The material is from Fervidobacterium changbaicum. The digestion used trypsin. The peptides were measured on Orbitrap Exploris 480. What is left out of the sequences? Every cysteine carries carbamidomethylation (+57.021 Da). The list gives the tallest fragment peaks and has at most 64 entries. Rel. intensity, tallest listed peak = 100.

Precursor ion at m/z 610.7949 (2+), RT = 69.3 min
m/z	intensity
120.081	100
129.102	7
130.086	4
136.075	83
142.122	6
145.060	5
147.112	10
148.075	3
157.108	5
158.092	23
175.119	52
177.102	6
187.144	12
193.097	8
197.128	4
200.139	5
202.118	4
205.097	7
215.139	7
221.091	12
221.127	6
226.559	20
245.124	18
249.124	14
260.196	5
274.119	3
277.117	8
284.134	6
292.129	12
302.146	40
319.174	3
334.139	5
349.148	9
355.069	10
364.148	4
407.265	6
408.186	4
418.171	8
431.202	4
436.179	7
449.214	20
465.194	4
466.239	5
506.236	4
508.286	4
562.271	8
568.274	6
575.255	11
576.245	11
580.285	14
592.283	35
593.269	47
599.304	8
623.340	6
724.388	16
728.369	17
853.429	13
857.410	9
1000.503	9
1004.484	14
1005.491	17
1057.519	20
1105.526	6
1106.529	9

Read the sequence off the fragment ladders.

The precursor has m/z 610.7949 and charge 2+, which gives a neutral mass of 1219.575 Da.

Beginning at water plus a proton (19.018), read the y ions from the C-terminus:
y1 147.112: +128.094 = K
y2 260.196: +113.084 = L/I
y3 407.265: +147.069 = F
y5 623.340: +216.075 = a gap, perhaps D + T, or E + S
y6 724.388: +101.048 = T
y7 853.429: +129.041 = E
y8 1000.503: +147.074 = F
y9 1057.519: +57.016 = G
Between the last y ion and the whole peptide (MH+): 163.06 = Y

What the steps support is YGFET(216.075 Da)FLK; they leave the rest open. L stands for leucine or isoleucine, which have the same mass.

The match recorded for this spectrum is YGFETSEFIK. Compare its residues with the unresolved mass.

The gap of 216.075 is SE, calculated 216.075.
Peptide mass: 1219.576 Da (calculated).

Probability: 0.99
What each peak is: y1 = 147.112, y2 = 260.196, y3 = 407.265, y5 = 623.340, y6 = 724.388, y7 = 853.429, y8 = 1000.503, y9 = 1057.519, b2 = 221.091, y1-H2O = 129.102, y1-NH3 = 130.086, a2 = 193.097, int. GFE = 334.139, int. SEF = 364.148, int. FETS = 465.194, imm F = 120.081, imm Y = 136.075
Likely co-fragmented peptide: ITFEGYGYIR/2 at m/z 609.81, with y1 = 175.119, b2 = 215.139, y4 = 508.286, y6 = 728.369, y7 = 857.410, y8 = 1004.484, y9 = 1105.526